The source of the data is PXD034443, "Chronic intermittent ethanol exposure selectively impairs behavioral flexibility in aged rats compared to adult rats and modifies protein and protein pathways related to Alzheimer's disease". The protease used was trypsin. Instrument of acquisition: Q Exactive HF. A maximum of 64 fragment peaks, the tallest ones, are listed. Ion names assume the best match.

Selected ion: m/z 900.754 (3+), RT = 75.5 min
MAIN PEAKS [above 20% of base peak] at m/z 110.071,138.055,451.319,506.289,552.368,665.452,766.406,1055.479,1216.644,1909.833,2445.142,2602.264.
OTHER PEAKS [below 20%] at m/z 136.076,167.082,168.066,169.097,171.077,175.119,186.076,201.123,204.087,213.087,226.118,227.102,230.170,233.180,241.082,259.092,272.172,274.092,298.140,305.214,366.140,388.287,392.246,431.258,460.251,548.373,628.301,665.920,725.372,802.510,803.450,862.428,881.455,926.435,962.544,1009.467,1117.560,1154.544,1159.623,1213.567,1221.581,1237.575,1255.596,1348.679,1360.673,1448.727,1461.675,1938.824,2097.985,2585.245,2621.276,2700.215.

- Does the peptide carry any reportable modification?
  Yes, modified as follows: a TMTpro tag on the N-terminus, carbamidomethylation on C5, phosphorylation on S11, carbamidomethylation on C13 and a TMTpro tag on K17.

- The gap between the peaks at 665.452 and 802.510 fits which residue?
  Gap: 137.058 | Match: histidine (H) | Residue mass: 137.059

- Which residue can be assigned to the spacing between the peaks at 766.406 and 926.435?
  gap=160.029; residue=cysteine (C) with carbamidomethylation; residue mass=160.031

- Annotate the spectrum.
  110.071: imm. H, 136.076: imm. Y, 201.123: internal-VT, 305.214: tag ion, 392.246: b1, 451.319: y1, 506.289: b2, 552.368: y2, 665.452: y3, 766.406: b4, 802.510: y4, 926.435: b5, 962.544: y5, 1055.479: b6, 1154.544: b7, 1159.623: y7-H3PO4, 1216.644: y8-H3PO4, 1237.575: b8-H2O, 1255.596: b8, 1448.727: y10-H3PO4

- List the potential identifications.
  [TMTpro]-SNPYC[Carbamidomethyl]EVTMGS[Phospho]QC[Carbamidomethyl]HITK[TMTpro]
Posterior probability: 99%
Competing matches: none close